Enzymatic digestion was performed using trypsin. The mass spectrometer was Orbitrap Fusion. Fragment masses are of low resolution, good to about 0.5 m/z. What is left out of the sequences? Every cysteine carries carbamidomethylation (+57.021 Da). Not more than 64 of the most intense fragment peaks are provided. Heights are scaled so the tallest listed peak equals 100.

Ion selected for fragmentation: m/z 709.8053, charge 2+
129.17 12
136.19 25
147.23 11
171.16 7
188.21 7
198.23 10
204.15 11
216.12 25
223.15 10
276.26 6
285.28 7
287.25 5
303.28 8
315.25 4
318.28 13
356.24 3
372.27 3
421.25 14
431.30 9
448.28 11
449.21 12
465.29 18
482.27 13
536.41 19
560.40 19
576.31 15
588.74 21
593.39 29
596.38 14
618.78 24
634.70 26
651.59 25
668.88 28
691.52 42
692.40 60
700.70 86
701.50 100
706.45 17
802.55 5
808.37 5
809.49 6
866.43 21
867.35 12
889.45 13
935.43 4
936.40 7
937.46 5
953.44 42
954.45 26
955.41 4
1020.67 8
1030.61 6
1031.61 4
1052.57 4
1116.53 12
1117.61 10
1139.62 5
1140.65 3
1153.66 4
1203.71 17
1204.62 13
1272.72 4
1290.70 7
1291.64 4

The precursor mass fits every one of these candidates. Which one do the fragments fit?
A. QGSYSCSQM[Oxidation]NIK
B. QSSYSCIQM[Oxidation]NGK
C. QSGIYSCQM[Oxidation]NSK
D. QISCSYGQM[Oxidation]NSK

Best fit: B
In terms of matched b and y ions, the counts are 4 for A, 14 for B, 5 for C and 6 for D.

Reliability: confident
Marked peaks: 147.23 (y(1)), 204.15 (y(2)), 318.28 (y(3)), 465.29 (y(4)), 593.39 (y(5)), 706.45 (y(6)), 866.43 (y(7)), 953.44 (y(8)), 1116.53 (y(9)), 1203.71 (y(10)), 1290.70 (y(11)), 216.12 (b(2)), 303.28 (b(3)), 129.17 (y(1)-H2O), 576.31 (y(5)-NH3), 935.43 (y(8)-H2O), 198.23 (b(2)-H2O), 285.28 (b(3)-H2O), 449.21 (b(4)-NH3), 808.37 (b(7)-H2O), 809.49 (b(7)-NH3), 188.21 (a(2)), 448.28 (b(4)-H2O or y(4)-NH3), 700.70 (parent-H2O++), 136.19 (imm Y), 867.35 (y(7) 13C), 1117.61 (y(9) 13C), 1204.62 (y(10) 13C), 1291.64 (y(11) 13C)